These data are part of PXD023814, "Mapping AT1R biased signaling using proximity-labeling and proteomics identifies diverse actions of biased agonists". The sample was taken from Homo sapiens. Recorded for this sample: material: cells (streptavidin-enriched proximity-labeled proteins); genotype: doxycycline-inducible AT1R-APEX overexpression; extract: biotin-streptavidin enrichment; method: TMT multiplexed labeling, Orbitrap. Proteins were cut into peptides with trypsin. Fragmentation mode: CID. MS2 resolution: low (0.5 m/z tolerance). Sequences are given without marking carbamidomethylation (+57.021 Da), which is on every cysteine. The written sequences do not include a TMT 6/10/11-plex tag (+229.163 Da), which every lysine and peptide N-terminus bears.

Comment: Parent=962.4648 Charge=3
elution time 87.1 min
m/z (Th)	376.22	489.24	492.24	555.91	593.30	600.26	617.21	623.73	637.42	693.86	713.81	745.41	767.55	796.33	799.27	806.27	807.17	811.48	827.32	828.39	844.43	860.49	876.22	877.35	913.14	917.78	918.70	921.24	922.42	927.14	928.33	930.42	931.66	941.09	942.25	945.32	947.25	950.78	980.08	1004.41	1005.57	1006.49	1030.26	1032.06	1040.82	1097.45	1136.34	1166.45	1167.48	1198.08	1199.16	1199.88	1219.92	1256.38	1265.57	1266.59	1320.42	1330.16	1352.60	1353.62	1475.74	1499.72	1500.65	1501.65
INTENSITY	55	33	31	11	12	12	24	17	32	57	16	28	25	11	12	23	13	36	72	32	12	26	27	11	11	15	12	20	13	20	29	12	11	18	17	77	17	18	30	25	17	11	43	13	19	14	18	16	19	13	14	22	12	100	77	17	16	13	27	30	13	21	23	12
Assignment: FDTPHPEGYLFGENMDLNFLGSR
Conf.: 0.99
Elemental formula: C128[13C]4H190N31[15N]O39S; Calculated mass: 2884.3693 Da; Precursor mass error: +1.1 ppm; Intensity explained: 35%; Backbone bonds with an ion: 13 of 22; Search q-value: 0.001; Protein match: E3 ubiquitin-protein ligase MGRN1 (MGRN1, O60291); Precursor neutral mass: 2884.373 Da; Stretches of unproven order: F1-D2, P4-H5, P6-G8, N18-R23
Fragment ions: 492.24 (b2), 555.91 (b8^2+), 593.30 (b3), 637.42 (b9^2+), 693.86 (b10^2+), 767.55 (b11^2+), 796.33 (b12^2+), 806.27 (y7), 827.32 (b5), 828.39 (b5 M+1), 860.49 (b13^2+), 917.78 (b14^2+), 921.24 (y8), 922.42 (y8 M+1), 1030.26 (y18^2+), 1040.82 (b16^2+), 1097.45 (b17^2+), 1166.45 (y10), 1352.60 (y12), 1499.72 (y13), 1500.65 (y13 M+1)